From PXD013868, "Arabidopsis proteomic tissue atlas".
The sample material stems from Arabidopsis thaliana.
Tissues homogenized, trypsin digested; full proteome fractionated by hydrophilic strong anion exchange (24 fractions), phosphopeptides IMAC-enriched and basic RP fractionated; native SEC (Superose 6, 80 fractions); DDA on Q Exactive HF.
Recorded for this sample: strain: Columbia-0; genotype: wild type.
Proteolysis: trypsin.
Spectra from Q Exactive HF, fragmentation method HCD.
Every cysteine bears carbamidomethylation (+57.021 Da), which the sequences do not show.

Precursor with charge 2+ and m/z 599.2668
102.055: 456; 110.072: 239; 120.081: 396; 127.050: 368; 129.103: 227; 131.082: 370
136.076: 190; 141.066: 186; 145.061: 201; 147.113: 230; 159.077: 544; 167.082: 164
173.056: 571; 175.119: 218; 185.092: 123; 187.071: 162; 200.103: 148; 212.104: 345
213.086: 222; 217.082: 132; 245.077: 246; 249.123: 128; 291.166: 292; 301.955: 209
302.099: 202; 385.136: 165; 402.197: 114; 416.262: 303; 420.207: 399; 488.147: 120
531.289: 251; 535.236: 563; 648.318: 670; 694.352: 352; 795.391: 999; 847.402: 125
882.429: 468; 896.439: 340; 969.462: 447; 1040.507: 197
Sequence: GDETFLDEGSK
P(correct): 99%
Matched intensity: 58%; Bond coverage: 8 of 10; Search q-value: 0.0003; Precursor neutral mass: 1196.519 Da; Stretches of unproven order: G1-D2, G9-S10
Peak labels:
102.055: 456 immonium E; 110.072: 239 unknown; 120.081: 396 immonium F; 127.050: 368 unknown; 129.103: 227 y1-H2O; 131.082: 370 unknown
136.076: 190 unknown; 141.066: 186 unknown; 145.061: 201 a2; 147.113: 230 y1; 159.077: 544 internal EG-CO; 167.082: 164 unknown
173.056: 571 b2; 175.119: 218 unknown; 185.092: 123 unknown; 187.071: 162 internal EG; 200.103: 148 unknown; 212.104: 345 unknown
213.086: 222 unknown; 217.082: 132 internal DE-CO; 245.077: 246 internal DE; 249.123: 128 internal TF; 291.166: 292 y3; 301.955: 209 unknown
302.099: 202 b3; 385.136: 165 b4-H2O; 402.197: 114 y4-H2O; 416.262: 303 unknown; 420.207: 399 y4; 488.147: 120 unknown
531.289: 251 unknown; 535.236: 563 y5; 648.318: 670 y6; 694.352: 352 unknown; 795.391: 999 y7; 847.402: 125 unknown
882.429: 468 unknown; 896.439: 340 y8; 969.462: 447 unknown; 1040.507: 197 unknown